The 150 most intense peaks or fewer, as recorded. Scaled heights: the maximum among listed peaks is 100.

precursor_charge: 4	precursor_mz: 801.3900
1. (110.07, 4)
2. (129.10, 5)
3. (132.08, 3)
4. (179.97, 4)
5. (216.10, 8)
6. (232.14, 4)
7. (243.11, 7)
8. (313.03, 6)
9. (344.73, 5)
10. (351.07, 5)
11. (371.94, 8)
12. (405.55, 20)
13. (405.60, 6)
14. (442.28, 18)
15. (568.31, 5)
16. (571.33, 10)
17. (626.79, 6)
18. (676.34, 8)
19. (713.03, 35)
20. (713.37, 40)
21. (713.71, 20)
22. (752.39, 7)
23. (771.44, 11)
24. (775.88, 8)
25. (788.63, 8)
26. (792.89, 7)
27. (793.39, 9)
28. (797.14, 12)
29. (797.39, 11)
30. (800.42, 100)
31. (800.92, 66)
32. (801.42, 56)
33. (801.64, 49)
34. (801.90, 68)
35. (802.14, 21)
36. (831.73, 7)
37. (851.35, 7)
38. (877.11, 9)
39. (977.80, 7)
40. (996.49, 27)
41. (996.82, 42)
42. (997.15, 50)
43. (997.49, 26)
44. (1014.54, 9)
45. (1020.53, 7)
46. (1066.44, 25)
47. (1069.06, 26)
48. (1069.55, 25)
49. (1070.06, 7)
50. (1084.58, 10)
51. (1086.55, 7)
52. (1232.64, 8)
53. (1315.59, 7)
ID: SQGDGEHFAHPPSEVKMHFANQSIEPLGR (highly likely)
Mods: none; Formula: C139H208N42O44S; Monoisotopic mass: 3201.5050 Da; Precursor error: +8.1 ppm; Share of listed intensity explained: 46%; Cleavages seen: 9 of 28; Taxon: Homo sapiens; Precursor neutral mass: 3201.531 Da
Marked peaks: H immonium at 110.07; b2 at 216.10; y2 at 232.14; NQ internal at 243.11; y4 at 442.28; y5 at 571.33; y12-NH3++ at 676.34; y19+++ at 713.03; y19+++ 13C at 713.37; y19+++ 13C2 at 713.71; y7 at 771.44; prec-NH3++++ at 797.14; prec-NH3++++ 13C at 797.39; y23+++ at 877.11; y27+++ at 996.49; y27+++ 13C at 996.82; y27+++ 13C2 at 997.15; y27+++ 13C3 at 997.49; y18++ at 1020.53; b10 at 1066.44; y19++ at 1069.06; y19++ 13C at 1069.55; y19++ 13C2 at 1070.06; y10 at 1084.58

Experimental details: Species sampled: Homo sapiens. Tandem mass spectra were obtained by HCD.